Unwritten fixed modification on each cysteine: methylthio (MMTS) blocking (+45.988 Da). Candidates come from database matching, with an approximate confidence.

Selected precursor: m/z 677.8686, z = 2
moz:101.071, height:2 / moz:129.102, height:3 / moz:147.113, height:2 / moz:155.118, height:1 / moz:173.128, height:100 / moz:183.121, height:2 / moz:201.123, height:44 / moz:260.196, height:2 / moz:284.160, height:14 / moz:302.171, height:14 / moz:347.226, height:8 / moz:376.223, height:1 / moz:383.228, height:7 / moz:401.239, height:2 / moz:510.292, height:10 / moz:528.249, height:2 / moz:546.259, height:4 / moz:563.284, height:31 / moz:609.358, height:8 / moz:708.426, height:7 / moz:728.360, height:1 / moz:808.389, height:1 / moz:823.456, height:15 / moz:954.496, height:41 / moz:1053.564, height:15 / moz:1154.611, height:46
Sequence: TVTVMDVVYSLK
Reliability: 0.99
Mods: none
Chemical formula: C61H103N13O19S
Calculated mass: 1353.7214 Da
Precursor mass error: +0.9 ppm
Share of listed intensity explained: 88%
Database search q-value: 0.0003
Precursor neutral mass: 1353.723 Da
Interpreted peaks: {"173.128": "a2", "1154.611": "y10", "201.123": "b2", "954.496": "y8", "1053.564": "y9", "823.456": "y7", "302.171": "b3", "284.160": "b3-H2O", "510.292": "y4", "347.226": "y3", "609.358": "y5", "383.228": "b4-H2O", "708.426": "y6", "129.102": "y1-H2O", "260.196": "y2", "401.239": "b4", "147.113": "y1", "728.360": "b7-H2O"}

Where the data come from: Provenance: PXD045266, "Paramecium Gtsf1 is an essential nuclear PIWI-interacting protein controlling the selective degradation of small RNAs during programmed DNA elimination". The sample was taken from Paramecium triaurelia. Sample conditions: strain: 51; material: whole cells; time: about 1.5 h before onset of autogamy; extract: anti-FLAG immunoprecipitation. Proteins were digested with trypsin. Spectra were acquired on LTQ Orbitrap Elite.